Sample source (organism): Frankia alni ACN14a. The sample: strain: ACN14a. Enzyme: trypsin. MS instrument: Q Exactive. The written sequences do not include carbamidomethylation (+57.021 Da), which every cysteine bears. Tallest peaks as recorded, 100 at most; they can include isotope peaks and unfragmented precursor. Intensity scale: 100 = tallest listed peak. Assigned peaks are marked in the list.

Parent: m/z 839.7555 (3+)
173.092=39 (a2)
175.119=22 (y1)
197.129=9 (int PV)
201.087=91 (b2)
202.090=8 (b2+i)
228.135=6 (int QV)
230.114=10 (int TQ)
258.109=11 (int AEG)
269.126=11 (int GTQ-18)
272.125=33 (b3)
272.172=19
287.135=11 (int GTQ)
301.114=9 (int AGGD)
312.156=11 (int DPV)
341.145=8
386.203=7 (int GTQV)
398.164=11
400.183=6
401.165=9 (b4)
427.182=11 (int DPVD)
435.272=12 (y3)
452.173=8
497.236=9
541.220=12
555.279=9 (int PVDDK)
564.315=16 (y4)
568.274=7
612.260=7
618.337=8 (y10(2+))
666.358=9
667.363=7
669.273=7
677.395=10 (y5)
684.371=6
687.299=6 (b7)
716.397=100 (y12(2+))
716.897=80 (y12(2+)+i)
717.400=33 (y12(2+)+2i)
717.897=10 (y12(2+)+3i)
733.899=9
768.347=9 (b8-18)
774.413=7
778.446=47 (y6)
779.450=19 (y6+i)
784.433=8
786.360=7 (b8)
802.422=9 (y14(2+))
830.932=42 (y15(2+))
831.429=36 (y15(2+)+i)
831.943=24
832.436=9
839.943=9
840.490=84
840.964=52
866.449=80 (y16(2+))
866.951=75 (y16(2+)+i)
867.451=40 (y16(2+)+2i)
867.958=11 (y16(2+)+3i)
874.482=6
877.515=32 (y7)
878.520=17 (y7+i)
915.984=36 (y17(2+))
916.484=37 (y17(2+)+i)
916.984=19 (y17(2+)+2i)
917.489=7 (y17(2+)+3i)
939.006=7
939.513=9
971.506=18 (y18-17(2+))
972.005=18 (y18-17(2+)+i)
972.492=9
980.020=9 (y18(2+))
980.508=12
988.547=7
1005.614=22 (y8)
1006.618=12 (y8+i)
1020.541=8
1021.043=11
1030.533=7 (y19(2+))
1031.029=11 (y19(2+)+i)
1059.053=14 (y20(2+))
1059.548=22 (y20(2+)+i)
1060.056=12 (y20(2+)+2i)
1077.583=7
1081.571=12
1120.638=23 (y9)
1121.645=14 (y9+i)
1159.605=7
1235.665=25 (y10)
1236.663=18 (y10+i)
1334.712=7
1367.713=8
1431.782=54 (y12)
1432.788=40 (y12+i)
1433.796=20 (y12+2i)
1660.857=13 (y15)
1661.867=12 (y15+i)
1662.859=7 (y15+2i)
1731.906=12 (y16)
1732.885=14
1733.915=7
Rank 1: AEAEGTQVAGGDPVDDKVTIEFLR (almost certain)
PTMs: none | Intensity explained: 77% | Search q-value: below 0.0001 | Protein's organism: Frankia alni | Measured neutral mass: 2516.245 Da | Order not shown by the fragments: A1-E2, G11-D12, P13-V14, F22-L23